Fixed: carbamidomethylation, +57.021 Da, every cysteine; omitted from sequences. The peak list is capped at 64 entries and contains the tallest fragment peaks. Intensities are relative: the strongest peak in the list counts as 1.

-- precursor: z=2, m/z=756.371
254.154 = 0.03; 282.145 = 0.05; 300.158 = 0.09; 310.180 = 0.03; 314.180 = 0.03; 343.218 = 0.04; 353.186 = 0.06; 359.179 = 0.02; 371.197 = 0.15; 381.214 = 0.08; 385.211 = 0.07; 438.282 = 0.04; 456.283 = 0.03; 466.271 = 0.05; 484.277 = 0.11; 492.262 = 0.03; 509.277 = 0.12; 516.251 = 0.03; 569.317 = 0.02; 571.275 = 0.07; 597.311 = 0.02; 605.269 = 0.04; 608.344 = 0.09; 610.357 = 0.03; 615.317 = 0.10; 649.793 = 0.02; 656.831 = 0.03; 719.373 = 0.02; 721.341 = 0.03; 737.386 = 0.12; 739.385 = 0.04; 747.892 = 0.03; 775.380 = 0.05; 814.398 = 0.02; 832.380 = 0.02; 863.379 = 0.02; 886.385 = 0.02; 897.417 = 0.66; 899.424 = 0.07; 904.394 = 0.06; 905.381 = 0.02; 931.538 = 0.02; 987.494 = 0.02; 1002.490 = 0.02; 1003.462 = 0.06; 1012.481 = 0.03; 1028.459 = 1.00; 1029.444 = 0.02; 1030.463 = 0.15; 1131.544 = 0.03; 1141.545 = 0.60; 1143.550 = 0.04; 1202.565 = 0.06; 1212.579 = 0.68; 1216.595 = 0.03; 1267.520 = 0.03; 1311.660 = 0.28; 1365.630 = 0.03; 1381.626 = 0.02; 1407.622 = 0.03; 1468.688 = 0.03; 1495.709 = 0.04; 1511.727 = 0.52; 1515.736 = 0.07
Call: EAVALMCEVQAYK
ID confidence: confident, 99%
PTMs: only the fixed ones
Molecular formula: C65H106N16O21S2
Theoretical neutral mass: 1510.7160 Da
Explained intensity: 80%
Cleavages seen: 11 of 12
Order not fixed by the main ion series: E1-A2
Ions assigned:
254.154 = 0.03 = ?; 282.145 = 0.05 = b3-H2O; 300.158 = 0.09 = b3; 310.180 = 0.03 = y2; 314.180 = 0.03 = ?; 343.218 = 0.04 = ?; 353.186 = 0.06 = b4-H2O; 359.179 = 0.02 = ?; 371.197 = 0.15 = b4; 381.214 = 0.08 = y3; 385.211 = 0.07 = ?; 438.282 = 0.04 = ?; 456.283 = 0.03 = a5; 466.271 = 0.05 = b5-H2O; 484.277 = 0.11 = b5; 492.262 = 0.03 = ?; 509.277 = 0.12 = y4; 516.251 = 0.03 = ?; 569.317 = 0.02 = ?; 571.275 = 0.07 = y9 2+; 597.311 = 0.02 = b6-H2O; 605.269 = 0.04 = ?; 608.344 = 0.09 = y5; 610.357 = 0.03 = ?; 615.317 = 0.10 = b6; 649.793 = 0.02 = ?; 656.831 = 0.03 = ?; 719.373 = 0.02 = y6-H2O; 721.341 = 0.03 = ?; 737.386 = 0.12 = y6; 739.385 = 0.04 = ?; 747.892 = 0.03 = ?; 775.380 = 0.05 = ?; 814.398 = 0.02 = ?; 832.380 = 0.02 = ?; 863.379 = 0.02 = ?; 886.385 = 0.02 = b8-H2O; 897.417 = 0.66 = y7; 899.424 = 0.07 = ?; 904.394 = 0.06 = b8; 905.381 = 0.02 = ?; 931.538 = 0.02 = ?; 987.494 = 0.02 = ?; 1002.490 = 0.02 = ?; 1003.462 = 0.06 = b9; 1012.481 = 0.03 = ?; 1028.459 = 1.00 = y8; 1029.444 = 0.02 = ?; 1030.463 = 0.15 = ?; 1131.544 = 0.03 = ?; 1141.545 = 0.60 = y9; 1143.550 = 0.04 = ?; 1202.565 = 0.06 = b11; 1212.579 = 0.68 = y10; 1216.595 = 0.03 = ?; 1267.520 = 0.03 = ?; 1311.660 = 0.28 = y11; 1365.630 = 0.03 = b12; 1381.626 = 0.02 = ?; 1407.622 = 0.03 = ?; 1468.688 = 0.03 = ?; 1495.709 = 0.04 = ?; 1511.727 = 0.52 = prec; 1515.736 = 0.07 = ?

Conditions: The sample derives from Phytophthora nicotianae. Recorded for this sample: material: zoospore flagella membrane fraction; time: zoospore stage; medium: V8 liquid medium, then 2% water agar for 7 days, zoospores released in water; extract: membrane-enriched (Mem-PER), SDS-PAGE gel band in-gel tryptic digest. Peptides were generated by digestion with trypsin. Analysis was carried out on timsTOF Pro.